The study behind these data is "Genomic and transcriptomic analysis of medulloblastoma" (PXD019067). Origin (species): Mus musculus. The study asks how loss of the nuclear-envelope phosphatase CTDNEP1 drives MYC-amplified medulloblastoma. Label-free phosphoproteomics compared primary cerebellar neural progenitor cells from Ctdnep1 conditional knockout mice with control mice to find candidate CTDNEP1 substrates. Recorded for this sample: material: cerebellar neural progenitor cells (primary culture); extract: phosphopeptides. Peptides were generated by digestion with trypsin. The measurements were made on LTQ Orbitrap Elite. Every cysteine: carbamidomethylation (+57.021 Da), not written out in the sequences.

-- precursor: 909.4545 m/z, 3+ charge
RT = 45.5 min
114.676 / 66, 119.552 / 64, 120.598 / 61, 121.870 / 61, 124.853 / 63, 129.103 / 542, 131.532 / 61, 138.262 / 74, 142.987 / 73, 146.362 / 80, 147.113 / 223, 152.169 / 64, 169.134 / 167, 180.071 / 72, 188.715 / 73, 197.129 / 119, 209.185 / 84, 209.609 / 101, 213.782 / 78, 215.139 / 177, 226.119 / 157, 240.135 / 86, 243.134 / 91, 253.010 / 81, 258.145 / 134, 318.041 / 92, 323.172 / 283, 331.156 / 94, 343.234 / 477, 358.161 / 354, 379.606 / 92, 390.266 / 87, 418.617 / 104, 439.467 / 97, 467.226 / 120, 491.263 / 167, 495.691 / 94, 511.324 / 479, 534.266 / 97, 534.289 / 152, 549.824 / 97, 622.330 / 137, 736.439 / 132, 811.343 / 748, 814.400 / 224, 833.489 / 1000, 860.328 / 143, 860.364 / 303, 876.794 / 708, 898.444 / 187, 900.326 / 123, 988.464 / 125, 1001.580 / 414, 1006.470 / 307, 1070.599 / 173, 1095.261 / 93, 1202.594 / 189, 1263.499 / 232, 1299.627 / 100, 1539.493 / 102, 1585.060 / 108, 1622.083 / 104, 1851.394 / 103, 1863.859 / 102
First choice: KETTSGTTAEPVKNNS(+79.97)PAPPQPAPVK (confidence 0.90)
Modified residues: phosphorylation on S16 | Molecular formula: C114H189N32O43P | Precursor error: +3.4 ppm | Share of listed intensity explained: 55% | Cleavages seen: 10 of 25 | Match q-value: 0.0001 | Protein match: Cyclin-dependent kinase 12 (Cdk12, Q14AX6) | Residues: 1064-1089 | Organism: Mus musculus | Neutral mass: 2725.342 Da
Fragment annotation:
129.103: y1-H2O
147.113: y1
169.134: PV-CO internal
197.129: PV internal
226.119: PQ internal
240.135: b2-H2O
258.145: b2
323.172: PPQ internal
343.234: y3
491.263: PAPPQ internal
511.324: y5
736.439: y7
814.400: b16-H3PO4²⁺
833.489: y8
876.794: precursor-H3PO4³⁺
898.444: b18-H3PO4²⁺
988.464: b10-H2O
1001.580: y10
1006.470: b10
1070.599: y11-H3PO4
1202.594: b12
1299.627: y25²⁺